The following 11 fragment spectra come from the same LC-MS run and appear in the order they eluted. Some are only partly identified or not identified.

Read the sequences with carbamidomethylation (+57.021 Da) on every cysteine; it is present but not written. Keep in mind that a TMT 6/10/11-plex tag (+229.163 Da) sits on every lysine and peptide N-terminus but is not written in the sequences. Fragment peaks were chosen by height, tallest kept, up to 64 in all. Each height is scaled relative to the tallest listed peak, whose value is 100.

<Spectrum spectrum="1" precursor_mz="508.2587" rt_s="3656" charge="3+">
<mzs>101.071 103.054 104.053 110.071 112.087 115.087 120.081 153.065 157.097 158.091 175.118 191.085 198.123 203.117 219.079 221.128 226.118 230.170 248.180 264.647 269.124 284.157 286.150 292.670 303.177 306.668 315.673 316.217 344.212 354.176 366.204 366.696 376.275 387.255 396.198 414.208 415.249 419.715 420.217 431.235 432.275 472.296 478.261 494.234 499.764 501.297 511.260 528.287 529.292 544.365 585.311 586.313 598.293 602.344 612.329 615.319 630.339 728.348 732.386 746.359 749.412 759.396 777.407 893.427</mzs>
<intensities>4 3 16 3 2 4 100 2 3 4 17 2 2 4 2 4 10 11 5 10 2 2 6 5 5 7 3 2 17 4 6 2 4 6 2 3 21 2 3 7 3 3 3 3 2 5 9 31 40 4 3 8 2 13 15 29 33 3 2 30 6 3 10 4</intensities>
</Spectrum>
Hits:
#1 NANTFMSPQQR | almost certain, 99%
Protein: Matrix Gla protein (Mgp, P19788) | Observed mass: 1521.754 Da
What each peak is: 101.071 = immonium Q | 104.053 = immonium M | 112.087 = immonium R-NH3 | 120.081 = immonium F | 158.091 = y1-NH3+ | 175.118 = y1+ | 191.085 = internal-MS-CO | 198.123 = internal-PQ-CO | 219.079 = internal-MS | 226.118 = internal-PQ | 230.170 = tag ion | 264.647 = y4++ | 286.150 = y2-NH3+ | 303.177 = y2+ | 316.217 = a1+ | 344.212 = b1+ | 354.176 = internal-PQQ | 387.255 = a2+ | 414.208 = y3-NH3+ | 415.249 = b2+ | 431.235 = y3+ | 501.297 = a3+ | 511.260 = y4-NH3+ | 528.287 = y4+ | 529.292 = b3+ | 598.293 = y5-NH3+ | 602.344 = a4+ | 612.329 = b4-H2O+ | 615.319 = y5+ | 630.339 = b4+ | 728.348 = y6-H2O+ | 746.359 = y6+ | 749.412 = a5+ | 759.396 = b5-H2O+ | 777.407 = b5+ | 893.427 = y7+

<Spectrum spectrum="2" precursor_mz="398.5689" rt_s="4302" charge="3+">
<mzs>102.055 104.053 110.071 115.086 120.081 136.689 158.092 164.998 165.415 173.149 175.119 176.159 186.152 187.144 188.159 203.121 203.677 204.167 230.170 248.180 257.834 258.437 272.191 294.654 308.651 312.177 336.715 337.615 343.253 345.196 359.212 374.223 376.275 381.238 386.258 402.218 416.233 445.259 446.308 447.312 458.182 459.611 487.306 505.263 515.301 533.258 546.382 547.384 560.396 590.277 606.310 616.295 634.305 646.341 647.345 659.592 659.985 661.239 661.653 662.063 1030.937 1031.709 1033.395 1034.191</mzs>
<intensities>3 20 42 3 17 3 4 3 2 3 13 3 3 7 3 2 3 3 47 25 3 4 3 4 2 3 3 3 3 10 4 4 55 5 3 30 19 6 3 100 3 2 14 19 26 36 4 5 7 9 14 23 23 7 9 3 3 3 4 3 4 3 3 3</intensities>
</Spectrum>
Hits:
#1 DGMTIAK | almost certain, 99%
Protein: Aldehyde dehydrogenase, mitochondrial (Aldh2, P47738) | Observed mass: 1192.685 Da
What each peak is: 104.053 = immonium M | 230.170 = tag ion | 272.191 = y3-NH3++ | 345.196 = b1+ | 374.223 = a2+ | 376.275 = y1+ | 402.218 = b2+ | 447.312 = y2+ | 505.263 = a3+ | 533.258 = b3+ | 560.396 = y3+ | 606.310 = a4+ | 616.295 = b4-H2O+ | 634.305 = b4+

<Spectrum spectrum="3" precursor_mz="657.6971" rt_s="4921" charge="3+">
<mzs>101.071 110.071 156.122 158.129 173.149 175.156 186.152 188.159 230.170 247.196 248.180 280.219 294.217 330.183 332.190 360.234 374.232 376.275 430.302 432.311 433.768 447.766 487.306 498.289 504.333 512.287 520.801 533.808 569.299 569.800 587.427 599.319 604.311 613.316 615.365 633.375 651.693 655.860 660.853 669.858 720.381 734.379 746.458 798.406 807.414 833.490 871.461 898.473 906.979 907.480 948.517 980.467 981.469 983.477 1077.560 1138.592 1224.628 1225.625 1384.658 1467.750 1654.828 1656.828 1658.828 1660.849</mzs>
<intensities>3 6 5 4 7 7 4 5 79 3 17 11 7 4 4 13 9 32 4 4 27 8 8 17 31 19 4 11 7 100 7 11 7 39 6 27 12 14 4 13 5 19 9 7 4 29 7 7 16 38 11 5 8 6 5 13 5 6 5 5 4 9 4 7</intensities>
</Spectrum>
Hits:
#1 KCFEDSLEQK | almost certain, 99%
Protein: Reticulon-4 (Rtn4, Q99P72) | Observed mass: 1970.069 Da
What each peak is: 101.071 = immonium Q | 230.170 = tag ion | 294.217 = b1++ | 374.232 = b2++ | 376.275 = y1+ | 447.766 = b3++ | 487.306 = y2-NH3+ | 504.333 = y2+ | 512.287 = b4++ | 569.800 = b5++ | 587.427 = b1+ | 604.311 = b6-H2O++ | 613.316 = b6++ | 615.365 = y3-H2O+ | 633.375 = y3+ | 651.693 = parent-H2O+++ | 660.853 = b7-H2O++ | 669.858 = b7++ | 734.379 = b8++ | 746.458 = y4+ | 798.406 = b9++ | 833.490 = y5+ | 948.517 = y6+ | 1077.560 = y7+ | 1138.592 = b5+ | 1224.628 = y8+ | 1225.625 = b6+ | 1384.658 = y9+ | 1467.750 = b8+

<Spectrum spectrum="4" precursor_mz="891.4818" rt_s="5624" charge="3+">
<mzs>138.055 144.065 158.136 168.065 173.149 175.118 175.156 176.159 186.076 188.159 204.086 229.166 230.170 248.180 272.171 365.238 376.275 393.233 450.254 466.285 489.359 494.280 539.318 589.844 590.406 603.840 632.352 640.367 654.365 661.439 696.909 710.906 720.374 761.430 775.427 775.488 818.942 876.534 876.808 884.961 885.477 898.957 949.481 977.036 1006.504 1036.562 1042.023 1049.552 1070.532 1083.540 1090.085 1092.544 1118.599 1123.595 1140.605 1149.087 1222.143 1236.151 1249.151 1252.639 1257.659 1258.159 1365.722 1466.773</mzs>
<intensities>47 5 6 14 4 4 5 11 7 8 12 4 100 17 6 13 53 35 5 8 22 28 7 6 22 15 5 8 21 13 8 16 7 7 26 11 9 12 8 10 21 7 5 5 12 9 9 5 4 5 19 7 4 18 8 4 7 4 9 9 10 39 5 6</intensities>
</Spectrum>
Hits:
#1 YTPEKETLESCTNATLK | almost certain, 99%
Protein: Cationic amino acid transporter 2 (Slc7a2, P18581) | Observed mass: 2671.424 Da
What each peak is: 230.170 = tag ion | 365.238 = a1+ | 376.275 = y1+ | 393.233 = b1+ | 466.285 = a2+ | 489.359 = y2+ | 494.280 = b2+ | 539.318 = b5++ | 590.406 = y3+ | 603.840 = b6++ | 654.365 = b7++ | 661.439 = y4+ | 710.906 = b8++ | 720.374 = b4+ | 775.427 = b9++ | 775.488 = y5+ | 818.942 = b10++ | 876.534 = y6+ | 885.477 = parent-H2O+++ | 898.957 = b11++ | 949.481 = b12++ | 977.036 = y13++ | 1006.504 = b13++ | 1036.562 = y7+ | 1042.023 = b14++ | 1083.540 = b15-H2O++ | 1090.085 = y15++ | 1092.544 = b15++ | 1123.595 = y8+ | 1140.605 = y16++ | 1149.087 = b16++ | 1252.639 = y9+ | 1365.722 = y10+ | 1466.773 = y11+

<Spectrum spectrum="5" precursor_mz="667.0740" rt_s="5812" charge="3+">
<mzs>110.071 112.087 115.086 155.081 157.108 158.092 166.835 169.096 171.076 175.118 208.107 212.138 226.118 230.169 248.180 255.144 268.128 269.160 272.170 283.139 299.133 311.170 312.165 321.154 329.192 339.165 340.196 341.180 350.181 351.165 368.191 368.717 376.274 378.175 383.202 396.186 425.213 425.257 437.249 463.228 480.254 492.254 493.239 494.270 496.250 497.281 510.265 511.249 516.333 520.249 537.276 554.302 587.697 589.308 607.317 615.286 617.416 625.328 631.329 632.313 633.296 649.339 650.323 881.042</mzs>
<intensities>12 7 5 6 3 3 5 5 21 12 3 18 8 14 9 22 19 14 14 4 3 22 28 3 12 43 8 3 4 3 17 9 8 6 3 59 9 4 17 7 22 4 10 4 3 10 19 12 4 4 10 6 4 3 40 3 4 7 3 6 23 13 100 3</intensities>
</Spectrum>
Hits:
#1 QLHQLLPSHVLQK | about even, 45%
Observed mass: 1998.200 Da
What each peak is: 110.071 = immonium H | 230.169 = tag ion | 368.717 = b4++ | 376.274 = y1+ | 425.257 = b5++ | 617.416 = y3+

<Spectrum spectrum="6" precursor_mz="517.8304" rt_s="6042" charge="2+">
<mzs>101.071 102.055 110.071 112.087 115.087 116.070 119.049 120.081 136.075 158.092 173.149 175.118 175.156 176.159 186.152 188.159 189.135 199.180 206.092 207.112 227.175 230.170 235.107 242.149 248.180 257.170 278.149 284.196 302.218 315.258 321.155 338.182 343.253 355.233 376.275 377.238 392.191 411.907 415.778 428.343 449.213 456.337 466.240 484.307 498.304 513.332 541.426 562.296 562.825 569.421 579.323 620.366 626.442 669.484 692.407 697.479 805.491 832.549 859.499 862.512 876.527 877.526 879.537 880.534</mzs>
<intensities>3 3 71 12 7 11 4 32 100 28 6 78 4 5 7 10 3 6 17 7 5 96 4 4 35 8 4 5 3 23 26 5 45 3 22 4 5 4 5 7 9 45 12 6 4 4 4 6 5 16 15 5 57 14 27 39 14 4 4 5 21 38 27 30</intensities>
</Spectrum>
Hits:
#1 LLIGAYR | about even, 50%
#2 ILLGAYR | about even, 50%
The I/L forms fit the peaks equally well.
Observed mass: 1033.646 Da
What each peak is for the leading candidate: 112.087 = immonium R-NH3 | 136.075 = immonium Y | 158.092 = y1-NH3+ | 175.118 = y1+ | 199.180 = internal-LI-CO | 207.112 = internal-AY-CO | 227.175 = internal-LI | 230.170 = tag ion | 235.107 = internal-AY | 242.149 = internal-IGA | 284.196 = internal-LIG | 315.258 = a1+ | 321.155 = y2-NH3+ | 338.182 = y2+ | 343.253 = b1+ | 355.233 = internal-LIGA | 392.191 = y3-NH3+ | 428.343 = a2+ | 449.213 = y4-NH3+ | 456.337 = b2+ | 466.240 = y4+ | 541.426 = a3+ | 562.296 = y5-NH3+ | 569.421 = b3+ | 579.323 = y5+ | 626.442 = b4+ | 669.484 = a5+ | 692.407 = y6+ | 697.479 = b5+

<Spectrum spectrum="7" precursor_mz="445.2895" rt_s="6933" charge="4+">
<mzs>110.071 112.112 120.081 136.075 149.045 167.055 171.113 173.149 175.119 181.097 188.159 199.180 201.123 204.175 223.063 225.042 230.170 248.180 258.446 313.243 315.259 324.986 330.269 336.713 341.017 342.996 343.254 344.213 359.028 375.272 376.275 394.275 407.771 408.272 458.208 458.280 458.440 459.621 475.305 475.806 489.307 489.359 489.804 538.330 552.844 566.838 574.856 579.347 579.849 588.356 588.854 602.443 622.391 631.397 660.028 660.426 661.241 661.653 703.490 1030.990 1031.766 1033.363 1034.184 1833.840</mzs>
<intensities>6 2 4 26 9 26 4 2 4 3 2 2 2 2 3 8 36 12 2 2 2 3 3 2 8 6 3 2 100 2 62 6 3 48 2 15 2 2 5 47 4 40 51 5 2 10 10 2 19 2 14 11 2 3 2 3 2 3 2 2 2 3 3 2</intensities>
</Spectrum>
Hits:
#1 LDKYPTLLK | almost certain, 99%
Protein: Rho guanine nucleotide exchange factor 7 (Arhgef7, Q9ES28) | Observed mass: 1777.129 Da
What each peak is: 136.075 = immonium Y | 230.170 = tag ion | 315.259 = a1+ | 343.254 = b1+ | 376.275 = y1+ | 408.272 = b3++ | 458.280 = b2+ | 489.359 = y2+ | 489.804 = b4++ | 538.330 = b5++ | 579.849 = b6-H2O++ | 588.854 = b6++ | 602.443 = y3+ | 703.490 = y4+

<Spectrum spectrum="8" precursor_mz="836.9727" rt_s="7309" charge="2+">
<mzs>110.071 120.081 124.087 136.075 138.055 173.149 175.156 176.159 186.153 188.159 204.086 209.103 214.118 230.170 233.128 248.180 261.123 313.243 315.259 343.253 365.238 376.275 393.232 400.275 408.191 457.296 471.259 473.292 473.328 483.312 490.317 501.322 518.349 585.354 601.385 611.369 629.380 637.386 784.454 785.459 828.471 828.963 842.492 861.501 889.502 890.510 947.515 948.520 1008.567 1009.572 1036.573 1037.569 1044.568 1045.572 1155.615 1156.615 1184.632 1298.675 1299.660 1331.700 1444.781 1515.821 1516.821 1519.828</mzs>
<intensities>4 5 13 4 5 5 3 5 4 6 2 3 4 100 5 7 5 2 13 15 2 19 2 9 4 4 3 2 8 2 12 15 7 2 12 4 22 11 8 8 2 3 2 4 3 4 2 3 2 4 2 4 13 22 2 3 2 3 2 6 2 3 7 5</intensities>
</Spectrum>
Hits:
#1 LGTQPYFFNK | almost certain, 99%
Protein: Metaxin-2 (Mtx2, O88441) | Observed mass: 1671.931 Da
What each peak is: 120.081 = immonium F | 136.075 = immonium Y | 230.170 = tag ion | 315.259 = a1+ | 343.253 = b1+ | 376.275 = y1+ | 400.275 = b2+ | 408.191 = internal-PYF | 473.292 = y2-NH3+ | 473.328 = a3+ | 483.312 = b3-H2O+ | 490.317 = y2+ | 501.322 = b3+ | 601.385 = a4+ | 611.369 = b4-H2O+ | 629.380 = b4+ | 637.386 = y3+ | 784.454 = y4+ | 785.459 = y4+ isotope | 861.501 = a6+ | 889.502 = b6+ | 890.510 = b6+ isotope | 947.515 = y5+ | 1008.567 = a7+ | 1036.573 = b7+ | 1044.568 = y6+

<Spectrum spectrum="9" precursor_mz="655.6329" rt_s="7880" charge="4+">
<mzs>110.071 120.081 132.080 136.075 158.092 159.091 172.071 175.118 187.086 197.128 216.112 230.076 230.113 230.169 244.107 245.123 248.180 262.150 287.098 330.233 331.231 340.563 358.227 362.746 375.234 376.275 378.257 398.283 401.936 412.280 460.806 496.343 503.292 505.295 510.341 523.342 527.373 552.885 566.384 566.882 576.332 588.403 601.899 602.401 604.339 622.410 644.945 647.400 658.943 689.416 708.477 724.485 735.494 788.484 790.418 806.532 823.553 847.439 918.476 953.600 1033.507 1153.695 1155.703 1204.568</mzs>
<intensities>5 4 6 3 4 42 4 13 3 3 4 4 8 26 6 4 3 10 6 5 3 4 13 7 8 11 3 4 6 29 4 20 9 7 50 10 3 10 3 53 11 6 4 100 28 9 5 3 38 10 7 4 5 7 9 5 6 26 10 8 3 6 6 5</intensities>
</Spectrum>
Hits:
#1 HKVPVIALVGNDAGWTQISR | almost certain, 99%
Protein: 2-hydroxyacyl-CoA lyase 2 (Ilvbl, Q8BU33) | Observed mass: 2618.502 Da
What each peak is: 110.071 = immonium H | 158.092 = y1-NH3+ | 159.091 = immonium W | 172.071 = internal-GN | 175.118 = y1+ | 197.128 = internal-VP | 216.112 = internal-GW-CO | 230.076 = internal-ND | 230.113 = internal-TQ | 230.169 = tag ion | 244.107 = internal-GW | 245.123 = y2-NH3+ | 262.150 = y2+ | 287.098 = internal-GND | 340.563 = b5+++ | 362.746 = b2++ | 375.234 = y3+ | 378.257 = b6+++ | 401.936 = b7+++ | 412.280 = b3++ | 460.806 = b4++ | 503.292 = y4+ | 510.341 = b5++ | 566.882 = b6++ | 602.401 = b7++ | 604.339 = y5+ | 658.943 = b8++ | 708.477 = b9++ | 724.485 = b2+ | 790.418 = y6+ | 806.532 = b3-NH3+ | 823.553 = b3+ | 847.439 = y7+ | 918.476 = y8+ | 1033.507 = y9+ | 1204.568 = y11+

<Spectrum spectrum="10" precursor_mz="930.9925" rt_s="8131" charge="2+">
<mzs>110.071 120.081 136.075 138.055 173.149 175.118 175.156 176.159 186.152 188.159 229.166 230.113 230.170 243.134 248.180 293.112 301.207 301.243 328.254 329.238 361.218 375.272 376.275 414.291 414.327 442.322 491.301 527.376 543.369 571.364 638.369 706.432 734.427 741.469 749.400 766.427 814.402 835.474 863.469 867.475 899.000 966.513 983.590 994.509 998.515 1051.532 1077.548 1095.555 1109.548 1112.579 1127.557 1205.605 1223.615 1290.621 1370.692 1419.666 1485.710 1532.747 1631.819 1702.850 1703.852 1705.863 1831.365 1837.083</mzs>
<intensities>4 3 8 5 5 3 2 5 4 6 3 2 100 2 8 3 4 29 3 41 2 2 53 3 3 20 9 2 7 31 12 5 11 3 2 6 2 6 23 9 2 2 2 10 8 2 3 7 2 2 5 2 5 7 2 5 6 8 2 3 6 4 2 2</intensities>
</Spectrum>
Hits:
#1 VLEYEMTQFDK | almost certain, 99%
Protein: Ankyrin repeat domain 50 (Ankrd50, F7BE84) | Observed mass: 1859.970 Da
What each peak is: 120.081 = immonium F | 136.075 = immonium Y | 230.113 = internal-TQ | 230.170 = tag ion | 243.134 = internal-LE | 293.112 = internal-EY | 301.243 = a1+ | 329.238 = b1+ | 376.275 = y1+ | 414.327 = a2+ | 442.322 = b2+ | 491.301 = y2+ | 543.369 = a3+ | 571.364 = b3+ | 638.369 = y3+ | 706.432 = a4+ | 734.427 = b4+ | 749.400 = y4-NH3+ | 766.427 = y4+ | 835.474 = a5+ | 863.469 = b5+ | 867.475 = y5+ | 966.513 = a6+ | 994.509 = b6+ | 998.515 = y6+ | 1077.548 = b7-H2O+ | 1095.555 = b7+ | 1109.548 = y7-H2O+ | 1127.557 = y7+ | 1205.605 = b8-H2O+ | 1223.615 = b8+ | 1290.621 = y8+ | 1370.692 = b9+ | 1419.666 = y9+ | 1485.710 = b10+ | 1532.747 = y10+

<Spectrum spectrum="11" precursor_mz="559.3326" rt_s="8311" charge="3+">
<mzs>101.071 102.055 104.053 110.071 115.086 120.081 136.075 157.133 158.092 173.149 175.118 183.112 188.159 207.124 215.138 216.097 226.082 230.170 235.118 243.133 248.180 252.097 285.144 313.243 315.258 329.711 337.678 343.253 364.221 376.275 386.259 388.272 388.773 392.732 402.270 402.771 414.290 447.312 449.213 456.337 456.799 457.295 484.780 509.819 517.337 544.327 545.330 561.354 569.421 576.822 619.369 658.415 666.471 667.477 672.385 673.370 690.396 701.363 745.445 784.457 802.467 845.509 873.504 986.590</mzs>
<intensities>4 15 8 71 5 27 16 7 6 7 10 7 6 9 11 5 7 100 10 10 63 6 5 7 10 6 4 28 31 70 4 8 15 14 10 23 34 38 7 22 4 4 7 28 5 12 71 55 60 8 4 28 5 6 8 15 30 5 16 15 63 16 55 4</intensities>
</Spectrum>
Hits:
#1 LAMLSGALENAK | almost certain, 99%
Protein: Centrosomal protein POC5 (Poc5, Q9DBS8) | Observed mass: 1674.976 Da
What each peak is: 102.055 = immonium E | 104.053 = immonium M | 215.138 = internal-LE-CO | 216.097 = internal-SGA | 230.170 = tag ion | 243.133 = internal-LE | 315.258 = a1+ | 343.253 = b1+ | 376.275 = y1+ | 414.290 = b2+ | 447.312 = y2+ | 517.337 = a3+ | 544.327 = y3-NH3+ | 545.330 = b3+ | 561.354 = y3+ | 658.415 = b4+ | 672.385 = y4-H2O+ | 673.370 = y4-NH3+ | 690.396 = y4+ | 745.445 = b5+ | 784.457 = b6-H2O+ | 802.467 = b6+ | 845.509 = a7+ | 873.504 = b7+ | 986.590 = b8+

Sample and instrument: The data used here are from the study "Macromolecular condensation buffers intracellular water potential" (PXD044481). The sample was sourced from Mus musculus. Primary mouse lung fibroblasts were adapted for two weeks to different temperatures and medium osmolarities to study proteome and phosphoproteome adaptation to changes in water potential. Ten samples (five conditions in duplicate) were TMT-labelled, pooled and fractionated. Conditions of this sample: material: primary lung fibroblasts; tmt channels: control, hypoosmotic, hyperosmotic, low temperature, high temperature (duplicates) mixed in one run. Proteolysis: trypsin. Instrument and fragmentation method: Q Exactive, HCD.